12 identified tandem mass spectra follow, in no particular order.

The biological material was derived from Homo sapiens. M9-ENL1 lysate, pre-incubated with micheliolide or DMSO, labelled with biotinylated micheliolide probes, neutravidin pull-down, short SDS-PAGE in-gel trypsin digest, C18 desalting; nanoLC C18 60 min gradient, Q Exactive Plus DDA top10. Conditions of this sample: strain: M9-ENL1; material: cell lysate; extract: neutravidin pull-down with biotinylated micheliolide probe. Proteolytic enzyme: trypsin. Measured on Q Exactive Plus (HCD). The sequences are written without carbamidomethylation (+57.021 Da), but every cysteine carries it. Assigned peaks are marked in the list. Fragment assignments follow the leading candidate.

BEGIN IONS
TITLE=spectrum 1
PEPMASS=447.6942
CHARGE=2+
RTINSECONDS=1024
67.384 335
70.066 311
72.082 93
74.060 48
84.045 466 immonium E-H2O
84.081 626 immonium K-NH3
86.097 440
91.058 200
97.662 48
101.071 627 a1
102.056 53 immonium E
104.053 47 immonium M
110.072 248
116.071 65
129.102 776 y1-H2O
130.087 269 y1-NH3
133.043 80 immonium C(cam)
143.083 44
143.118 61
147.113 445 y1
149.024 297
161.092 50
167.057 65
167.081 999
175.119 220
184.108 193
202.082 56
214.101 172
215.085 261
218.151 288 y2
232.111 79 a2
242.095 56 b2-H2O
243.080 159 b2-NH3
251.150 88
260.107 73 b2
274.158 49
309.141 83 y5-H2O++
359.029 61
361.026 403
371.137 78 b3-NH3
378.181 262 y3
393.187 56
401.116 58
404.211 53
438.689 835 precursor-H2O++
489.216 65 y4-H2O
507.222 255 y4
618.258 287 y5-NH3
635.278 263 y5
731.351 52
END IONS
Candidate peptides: {"QMQECAK": "99%"}
Calculated mass: 893.3735 Da | Intensity explained: 55%

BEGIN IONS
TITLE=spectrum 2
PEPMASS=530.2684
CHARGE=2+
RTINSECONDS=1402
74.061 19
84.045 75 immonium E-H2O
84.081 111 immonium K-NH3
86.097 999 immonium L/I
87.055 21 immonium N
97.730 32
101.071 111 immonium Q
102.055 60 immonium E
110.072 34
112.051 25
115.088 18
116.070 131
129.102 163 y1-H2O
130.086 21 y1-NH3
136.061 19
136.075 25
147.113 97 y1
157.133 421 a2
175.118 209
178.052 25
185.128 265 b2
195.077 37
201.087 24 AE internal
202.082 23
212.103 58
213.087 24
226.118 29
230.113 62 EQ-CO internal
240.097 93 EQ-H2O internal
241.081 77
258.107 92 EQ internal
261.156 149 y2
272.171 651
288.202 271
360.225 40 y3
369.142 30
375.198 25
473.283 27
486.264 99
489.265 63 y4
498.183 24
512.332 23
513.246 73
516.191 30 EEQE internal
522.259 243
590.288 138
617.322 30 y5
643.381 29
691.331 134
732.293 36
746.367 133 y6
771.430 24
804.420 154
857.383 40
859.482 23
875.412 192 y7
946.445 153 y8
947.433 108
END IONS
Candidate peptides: {"LAEEQEVNK": "99%"}
Calculated mass: 1058.5244 Da | Intensity explained: 54%

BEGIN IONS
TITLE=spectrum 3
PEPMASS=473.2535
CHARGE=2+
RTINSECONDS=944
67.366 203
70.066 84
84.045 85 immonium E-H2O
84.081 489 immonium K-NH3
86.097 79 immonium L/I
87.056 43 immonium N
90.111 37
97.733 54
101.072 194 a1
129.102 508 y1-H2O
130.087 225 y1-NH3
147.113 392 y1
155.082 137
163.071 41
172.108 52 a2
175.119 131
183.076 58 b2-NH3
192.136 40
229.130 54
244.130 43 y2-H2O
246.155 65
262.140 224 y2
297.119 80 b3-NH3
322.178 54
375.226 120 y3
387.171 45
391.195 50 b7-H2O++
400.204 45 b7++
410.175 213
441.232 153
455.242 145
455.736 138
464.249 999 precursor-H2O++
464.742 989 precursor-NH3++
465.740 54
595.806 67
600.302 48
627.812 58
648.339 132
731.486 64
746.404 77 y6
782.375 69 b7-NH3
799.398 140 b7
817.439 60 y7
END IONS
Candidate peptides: {"QANEKLDK": "95%"}
Calculated mass: 944.4927 Da | Intensity explained: 71%

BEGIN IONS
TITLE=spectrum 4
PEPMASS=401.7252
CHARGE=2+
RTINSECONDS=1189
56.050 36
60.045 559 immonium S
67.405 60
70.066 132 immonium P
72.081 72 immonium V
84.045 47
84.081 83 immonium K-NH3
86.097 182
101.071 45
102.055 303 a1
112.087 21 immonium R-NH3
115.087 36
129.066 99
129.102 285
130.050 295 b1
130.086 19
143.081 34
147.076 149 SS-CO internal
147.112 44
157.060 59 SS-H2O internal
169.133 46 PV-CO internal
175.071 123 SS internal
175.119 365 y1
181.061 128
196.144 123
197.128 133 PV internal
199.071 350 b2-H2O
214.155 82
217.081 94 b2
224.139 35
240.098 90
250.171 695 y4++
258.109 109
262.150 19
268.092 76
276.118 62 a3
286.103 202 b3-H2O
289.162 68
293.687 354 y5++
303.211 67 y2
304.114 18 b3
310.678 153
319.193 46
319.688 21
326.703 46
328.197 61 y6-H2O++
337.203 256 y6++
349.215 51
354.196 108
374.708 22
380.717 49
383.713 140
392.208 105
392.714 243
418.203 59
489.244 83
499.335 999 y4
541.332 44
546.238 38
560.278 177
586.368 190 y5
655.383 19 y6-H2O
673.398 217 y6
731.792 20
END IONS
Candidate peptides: {"(+42.01)-SSSPVKR": "95%"}
Calculated mass: 801.4345 Da | Intensity explained: 66%

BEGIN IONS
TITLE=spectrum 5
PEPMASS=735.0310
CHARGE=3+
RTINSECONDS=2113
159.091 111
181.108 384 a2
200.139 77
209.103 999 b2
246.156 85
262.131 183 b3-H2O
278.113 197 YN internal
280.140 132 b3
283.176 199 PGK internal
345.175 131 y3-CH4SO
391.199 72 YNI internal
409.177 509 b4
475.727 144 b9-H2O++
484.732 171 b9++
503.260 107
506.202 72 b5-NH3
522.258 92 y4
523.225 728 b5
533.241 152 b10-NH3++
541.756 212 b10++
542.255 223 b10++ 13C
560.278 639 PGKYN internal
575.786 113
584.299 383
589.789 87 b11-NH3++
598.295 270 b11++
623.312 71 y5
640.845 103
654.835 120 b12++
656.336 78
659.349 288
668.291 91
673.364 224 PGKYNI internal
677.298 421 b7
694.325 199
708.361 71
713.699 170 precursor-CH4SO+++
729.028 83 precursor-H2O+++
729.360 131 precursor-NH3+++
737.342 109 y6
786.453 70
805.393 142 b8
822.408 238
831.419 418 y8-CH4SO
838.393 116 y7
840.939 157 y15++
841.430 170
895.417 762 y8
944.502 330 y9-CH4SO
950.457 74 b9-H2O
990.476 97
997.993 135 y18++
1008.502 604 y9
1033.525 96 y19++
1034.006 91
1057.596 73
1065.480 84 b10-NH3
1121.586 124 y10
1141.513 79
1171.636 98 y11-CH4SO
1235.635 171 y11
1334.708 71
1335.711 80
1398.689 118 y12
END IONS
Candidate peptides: {"HAAENPGKYNILGTNTIM(+15.99)DK": "99%"}
Calculated mass: 2202.0739 Da | Intensity explained: 79%

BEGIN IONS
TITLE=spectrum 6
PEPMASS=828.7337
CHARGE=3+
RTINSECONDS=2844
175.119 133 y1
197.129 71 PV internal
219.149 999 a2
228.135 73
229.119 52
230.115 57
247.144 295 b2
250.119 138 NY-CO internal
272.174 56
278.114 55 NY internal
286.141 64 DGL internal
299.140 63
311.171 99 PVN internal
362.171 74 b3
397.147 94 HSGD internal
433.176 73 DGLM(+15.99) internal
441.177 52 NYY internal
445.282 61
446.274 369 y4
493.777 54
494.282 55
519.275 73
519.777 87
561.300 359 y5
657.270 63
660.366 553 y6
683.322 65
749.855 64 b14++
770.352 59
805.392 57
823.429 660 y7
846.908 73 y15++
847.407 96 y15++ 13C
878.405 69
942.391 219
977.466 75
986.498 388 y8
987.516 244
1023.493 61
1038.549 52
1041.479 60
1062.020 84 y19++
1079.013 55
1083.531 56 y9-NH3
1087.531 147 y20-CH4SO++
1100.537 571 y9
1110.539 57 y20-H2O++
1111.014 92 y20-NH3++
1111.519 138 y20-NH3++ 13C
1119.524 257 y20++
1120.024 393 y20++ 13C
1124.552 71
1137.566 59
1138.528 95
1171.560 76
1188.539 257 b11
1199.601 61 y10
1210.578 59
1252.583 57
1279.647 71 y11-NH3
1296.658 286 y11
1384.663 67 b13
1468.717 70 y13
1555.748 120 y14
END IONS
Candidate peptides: {"FVDGLM(+15.99)IHSGDPVNYYVDTAVR": "99%"}
Calculated mass: 2483.1791 Da | Intensity explained: 78%

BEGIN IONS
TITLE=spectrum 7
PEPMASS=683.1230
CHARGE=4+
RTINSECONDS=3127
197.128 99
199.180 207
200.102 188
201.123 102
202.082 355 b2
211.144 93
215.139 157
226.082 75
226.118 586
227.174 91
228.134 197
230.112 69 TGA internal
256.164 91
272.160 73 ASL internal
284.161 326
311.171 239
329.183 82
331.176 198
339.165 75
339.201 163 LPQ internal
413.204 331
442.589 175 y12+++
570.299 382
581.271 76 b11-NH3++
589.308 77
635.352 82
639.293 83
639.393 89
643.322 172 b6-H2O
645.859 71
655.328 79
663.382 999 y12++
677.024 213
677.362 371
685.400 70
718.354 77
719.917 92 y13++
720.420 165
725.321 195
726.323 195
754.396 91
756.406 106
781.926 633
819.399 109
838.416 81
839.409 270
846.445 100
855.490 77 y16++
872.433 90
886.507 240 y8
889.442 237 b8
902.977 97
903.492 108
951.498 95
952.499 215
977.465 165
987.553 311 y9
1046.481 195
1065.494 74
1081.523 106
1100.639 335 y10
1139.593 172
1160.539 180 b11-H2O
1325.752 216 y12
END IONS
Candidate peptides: {"SNFSKPDLMASLLPQLTGAENVLKR": "90%"}
Calculated mass: 2728.4582 Da | Intensity explained: 32%

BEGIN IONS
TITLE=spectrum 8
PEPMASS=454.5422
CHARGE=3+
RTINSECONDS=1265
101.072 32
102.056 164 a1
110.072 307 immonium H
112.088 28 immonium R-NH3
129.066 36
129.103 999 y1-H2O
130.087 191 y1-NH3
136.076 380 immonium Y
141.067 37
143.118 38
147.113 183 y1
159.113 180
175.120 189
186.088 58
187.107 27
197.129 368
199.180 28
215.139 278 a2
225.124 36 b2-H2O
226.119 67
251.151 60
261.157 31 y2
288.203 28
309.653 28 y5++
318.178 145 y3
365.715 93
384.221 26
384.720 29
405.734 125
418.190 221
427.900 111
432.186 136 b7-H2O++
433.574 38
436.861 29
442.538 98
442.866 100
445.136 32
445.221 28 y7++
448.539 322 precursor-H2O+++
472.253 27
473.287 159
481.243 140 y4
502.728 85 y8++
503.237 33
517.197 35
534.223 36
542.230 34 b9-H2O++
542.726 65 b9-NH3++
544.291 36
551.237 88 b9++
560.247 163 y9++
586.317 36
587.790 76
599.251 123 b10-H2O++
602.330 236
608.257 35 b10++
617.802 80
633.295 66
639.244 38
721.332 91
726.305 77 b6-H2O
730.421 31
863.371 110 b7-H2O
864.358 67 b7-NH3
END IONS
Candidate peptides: {"ELDDRDHYGNK": "99%"}
Calculated mass: 1360.6008 Da | Intensity explained: 58%

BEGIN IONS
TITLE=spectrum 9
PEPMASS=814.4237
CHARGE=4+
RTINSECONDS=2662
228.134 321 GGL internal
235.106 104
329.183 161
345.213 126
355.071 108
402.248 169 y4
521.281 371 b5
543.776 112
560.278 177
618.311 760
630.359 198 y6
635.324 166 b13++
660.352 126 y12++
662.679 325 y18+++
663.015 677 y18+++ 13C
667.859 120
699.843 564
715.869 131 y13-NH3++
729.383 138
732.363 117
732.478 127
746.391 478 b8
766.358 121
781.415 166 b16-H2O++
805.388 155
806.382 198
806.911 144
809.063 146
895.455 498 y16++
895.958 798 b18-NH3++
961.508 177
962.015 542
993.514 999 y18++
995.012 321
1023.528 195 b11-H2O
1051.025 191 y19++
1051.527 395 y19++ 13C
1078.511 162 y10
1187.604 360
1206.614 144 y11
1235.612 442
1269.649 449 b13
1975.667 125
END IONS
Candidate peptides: {"LAQAHPAGPPTLDPVNDLQLKDM(+15.99)SVVEGGLR": "90%"}
Calculated mass: 3253.6765 Da | Intensity explained: 57%

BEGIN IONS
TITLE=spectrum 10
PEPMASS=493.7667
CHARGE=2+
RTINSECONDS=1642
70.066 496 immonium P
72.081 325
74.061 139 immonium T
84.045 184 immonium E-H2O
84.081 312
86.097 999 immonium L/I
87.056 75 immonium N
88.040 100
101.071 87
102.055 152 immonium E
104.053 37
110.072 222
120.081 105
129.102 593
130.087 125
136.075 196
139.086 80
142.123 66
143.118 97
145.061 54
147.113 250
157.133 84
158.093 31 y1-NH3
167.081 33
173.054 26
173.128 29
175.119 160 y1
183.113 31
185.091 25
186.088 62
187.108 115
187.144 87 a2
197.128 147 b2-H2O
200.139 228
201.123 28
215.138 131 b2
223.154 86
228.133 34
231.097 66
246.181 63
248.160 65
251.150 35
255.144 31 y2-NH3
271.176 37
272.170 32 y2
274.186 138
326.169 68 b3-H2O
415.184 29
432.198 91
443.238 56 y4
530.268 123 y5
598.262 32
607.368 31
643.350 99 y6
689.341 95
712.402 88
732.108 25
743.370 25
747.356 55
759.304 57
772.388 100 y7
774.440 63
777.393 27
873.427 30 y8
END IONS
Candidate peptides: {"LTELSGNPR": "99%"}
Calculated mass: 985.5193 Da | Intensity explained: 41%

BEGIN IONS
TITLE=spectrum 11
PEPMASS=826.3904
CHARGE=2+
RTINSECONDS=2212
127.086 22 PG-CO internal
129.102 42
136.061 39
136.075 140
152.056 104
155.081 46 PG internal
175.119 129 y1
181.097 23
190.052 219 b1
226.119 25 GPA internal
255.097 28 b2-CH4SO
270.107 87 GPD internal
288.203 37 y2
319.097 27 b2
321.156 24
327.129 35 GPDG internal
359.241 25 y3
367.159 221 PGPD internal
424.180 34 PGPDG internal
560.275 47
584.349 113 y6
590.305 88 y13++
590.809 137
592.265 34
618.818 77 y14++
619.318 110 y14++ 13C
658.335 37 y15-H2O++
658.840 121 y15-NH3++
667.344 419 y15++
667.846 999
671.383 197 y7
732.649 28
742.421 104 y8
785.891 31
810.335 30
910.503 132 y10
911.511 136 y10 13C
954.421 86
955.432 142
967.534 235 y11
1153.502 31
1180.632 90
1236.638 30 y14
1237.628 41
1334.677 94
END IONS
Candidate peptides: {"(+42.01)-M(+15.99)EPGPDGPAASGPAAIR": "99%"}
Calculated mass: 1650.7672 Da | Intensity explained: 56%

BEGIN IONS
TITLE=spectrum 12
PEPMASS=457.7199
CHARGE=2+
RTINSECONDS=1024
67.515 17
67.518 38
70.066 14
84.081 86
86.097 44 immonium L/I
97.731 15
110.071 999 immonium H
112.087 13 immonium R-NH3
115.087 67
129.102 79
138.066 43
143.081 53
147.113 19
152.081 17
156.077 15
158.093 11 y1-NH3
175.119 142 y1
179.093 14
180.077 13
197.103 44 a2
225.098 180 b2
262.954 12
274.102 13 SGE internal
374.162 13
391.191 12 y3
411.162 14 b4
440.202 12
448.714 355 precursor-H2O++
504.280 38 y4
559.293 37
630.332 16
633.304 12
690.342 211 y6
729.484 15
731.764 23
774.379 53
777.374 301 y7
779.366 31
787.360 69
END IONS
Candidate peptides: {"HSGEISER": "99%"}
Calculated mass: 913.4254 Da | Intensity explained: 75%